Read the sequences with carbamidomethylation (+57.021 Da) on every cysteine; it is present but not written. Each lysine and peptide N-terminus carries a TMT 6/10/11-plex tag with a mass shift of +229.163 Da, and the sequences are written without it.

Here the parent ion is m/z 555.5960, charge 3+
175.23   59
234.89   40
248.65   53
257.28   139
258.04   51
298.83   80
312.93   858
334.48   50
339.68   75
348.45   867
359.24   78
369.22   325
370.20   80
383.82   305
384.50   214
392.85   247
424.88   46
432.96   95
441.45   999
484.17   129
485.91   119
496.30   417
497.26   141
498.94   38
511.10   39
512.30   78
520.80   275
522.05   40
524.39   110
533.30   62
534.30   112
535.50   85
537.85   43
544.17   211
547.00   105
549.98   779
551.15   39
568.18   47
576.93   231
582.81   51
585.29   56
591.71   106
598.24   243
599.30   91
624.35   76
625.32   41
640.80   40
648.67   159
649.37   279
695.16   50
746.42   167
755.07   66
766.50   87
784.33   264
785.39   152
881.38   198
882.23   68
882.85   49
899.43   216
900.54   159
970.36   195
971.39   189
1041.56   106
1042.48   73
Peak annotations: {"y1": 175.23, "y3": 369.22, "y4": 484.17, "y5": 598.24, "y6": 784.33, "y6(2+)": 392.85, "y7": 899.43, "y8": 970.36, "y8(2+)": 485.91, "y9": 1041.56, "y10(2+)": 585.29, "b1": 359.24, "b2": 496.30, "b2(2+)": 248.65, "b3": 624.35, "b3(2+)": 312.93, "b5": 766.50, "b5(2+)": 383.82, "b6": 881.38, "b6(2+)": 441.45, "b7(2+)": 534.30, "b8(2+)": 591.71, "b9(2+)": 648.67, "y9-18(2+)": 512.30, "y3 isotope": 370.20, "b2 isotope": 497.26, "y5 isotope": 599.30, "b3 isotope": 625.32, "y6 isotope": 785.39, "b6 isotope": 882.23, "y7 isotope": 900.54, "y9 isotope": 1042.48}
Proposed peptide: EHQAADWNDGHR, confident
Modified residues: only the fixed ones; Elemental formula: C67[13C]4H102N23[15N]O23; Calculated mass: 1663.7654 Da; Precursor mass error: +0.5 ppm; Share of listed intensity explained: 57%; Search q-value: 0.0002; Protein's organism: Paratrimastix pyriformis

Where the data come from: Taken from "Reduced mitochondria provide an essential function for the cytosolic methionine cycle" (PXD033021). Taxon: Paratrimastix pyriformis. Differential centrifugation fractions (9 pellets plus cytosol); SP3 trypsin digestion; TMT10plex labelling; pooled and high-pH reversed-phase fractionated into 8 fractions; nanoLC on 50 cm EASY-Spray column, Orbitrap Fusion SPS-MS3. Sample conditions: material: cells; tmt channels: differential centrifugation subcellular fractions (LOPIT). Digestion of the proteins employed trypsin. Fragment spectra were generated by CID and measured on Orbitrap Fusion. Fragment masses are of low resolution, good to about 0.5 m/z.